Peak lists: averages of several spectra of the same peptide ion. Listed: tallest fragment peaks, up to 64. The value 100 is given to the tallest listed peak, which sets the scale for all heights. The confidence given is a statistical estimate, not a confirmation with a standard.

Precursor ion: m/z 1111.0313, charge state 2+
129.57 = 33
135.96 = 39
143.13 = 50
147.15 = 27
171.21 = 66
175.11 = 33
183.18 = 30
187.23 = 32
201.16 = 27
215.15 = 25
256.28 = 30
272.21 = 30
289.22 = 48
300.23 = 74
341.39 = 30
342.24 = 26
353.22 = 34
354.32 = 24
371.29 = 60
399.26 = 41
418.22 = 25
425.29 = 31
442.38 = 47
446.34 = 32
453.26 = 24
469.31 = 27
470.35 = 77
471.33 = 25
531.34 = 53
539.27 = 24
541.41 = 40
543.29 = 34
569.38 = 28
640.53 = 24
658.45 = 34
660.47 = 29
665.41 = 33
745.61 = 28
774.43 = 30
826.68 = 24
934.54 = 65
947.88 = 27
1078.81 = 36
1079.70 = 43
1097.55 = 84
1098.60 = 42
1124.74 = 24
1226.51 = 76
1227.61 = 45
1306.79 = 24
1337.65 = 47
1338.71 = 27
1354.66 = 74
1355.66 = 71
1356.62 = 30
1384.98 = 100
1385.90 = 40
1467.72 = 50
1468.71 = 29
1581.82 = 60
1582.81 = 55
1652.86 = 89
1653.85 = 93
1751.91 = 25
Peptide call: GLEVAVANLQEYC[+57.0215]NELENR, probability 99%
Modifications: carbamidomethylation on C13 | Formula: C93H149N27O34S | Theoretical neutral mass: 2220.0481 Da | Intensity explained: 64% | Backbone bonds with an ion: 17 of 18 | Order taken from the database: G1-L2
Identified fragments: 1653.85 y13 isotope | 1652.86 y13 | 1097.55 y8 | 470.35 b5 | 1226.51 y9 | 300.23 b3 | 1354.66 y10 | 1355.66 y10 isotope | 171.21 b2 | 934.54 y7 | 1581.82 y12 | 371.29 a4 | 1582.81 y12 isotope | 531.34 y4 | 1467.72 y11 | 143.13 a2 | 289.22 y2 | 442.38 a5 | 1227.61 y9 isotope | 1098.60 y8 isotope | 399.26 b4 | 541.41 a6 | 135.96 immonium Y | 175.11 y1 | 774.43 y6 | 272.21 a3 | 1468.71 y11 isotope | 660.47 y5 | 569.38 b6 | 1751.91 y14 | 418.22 y3 | 471.33 b5 isotope | 1124.74 b11 | 640.53 b7 | 453.26 b5-NH3

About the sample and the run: Taxon: Zea mays. Tandem mass spectra were obtained by HCD. Low-resolution MS/MS; allow 0.5 m/z on fragment masses.